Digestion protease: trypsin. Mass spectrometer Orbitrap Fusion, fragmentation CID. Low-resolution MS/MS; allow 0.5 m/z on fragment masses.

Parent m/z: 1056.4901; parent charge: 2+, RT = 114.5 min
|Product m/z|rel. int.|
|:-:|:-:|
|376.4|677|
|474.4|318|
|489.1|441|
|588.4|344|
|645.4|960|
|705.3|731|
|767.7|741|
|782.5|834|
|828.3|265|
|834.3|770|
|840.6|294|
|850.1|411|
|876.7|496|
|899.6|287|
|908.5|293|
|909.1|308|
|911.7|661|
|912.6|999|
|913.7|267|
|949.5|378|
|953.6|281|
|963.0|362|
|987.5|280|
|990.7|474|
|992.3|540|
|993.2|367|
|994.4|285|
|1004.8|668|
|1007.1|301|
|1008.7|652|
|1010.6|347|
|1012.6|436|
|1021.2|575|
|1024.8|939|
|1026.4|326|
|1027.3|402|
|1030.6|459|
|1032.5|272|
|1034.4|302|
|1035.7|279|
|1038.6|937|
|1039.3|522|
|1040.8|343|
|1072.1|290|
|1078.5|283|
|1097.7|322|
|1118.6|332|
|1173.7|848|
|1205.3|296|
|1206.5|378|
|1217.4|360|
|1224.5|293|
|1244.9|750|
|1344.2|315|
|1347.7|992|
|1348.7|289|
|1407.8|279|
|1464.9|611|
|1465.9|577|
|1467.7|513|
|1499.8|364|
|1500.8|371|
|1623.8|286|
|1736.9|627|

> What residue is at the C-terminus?
K, lysine.

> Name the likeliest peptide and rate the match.
[+42.0106]-MDAGC[+57.0215]AGYAFDEHGVLK[+229.1629] (99%)

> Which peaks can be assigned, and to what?
y1 +K[+229.1629] at 376.4 | y3 +VL at 588.4 | y4 +G at 645.4 | y5 +H at 782.5 | y6 +E at 911.7 | y7 +D at 1026.4 | y8 +F at 1173.7 | y9 +A at 1244.9 | y10 +Y at 1407.8 | y11 +G at 1464.9 | y15^2+ at 912.6 | b7 at 705.3 | b13 at 1467.7 | b15 +GV at 1623.8 | b16 +L at 1736.9 | y11 isotope at 1465.9

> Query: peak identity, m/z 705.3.
For m/z 705.3, the assignment is b7: the first 7 residues (MDAGCAG), charge 1+.

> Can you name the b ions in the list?
b7, b13, b15 and b16.

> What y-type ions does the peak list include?
y1, y3, y4, y5, y6, y7, y8, y9, y10, y11 and y15.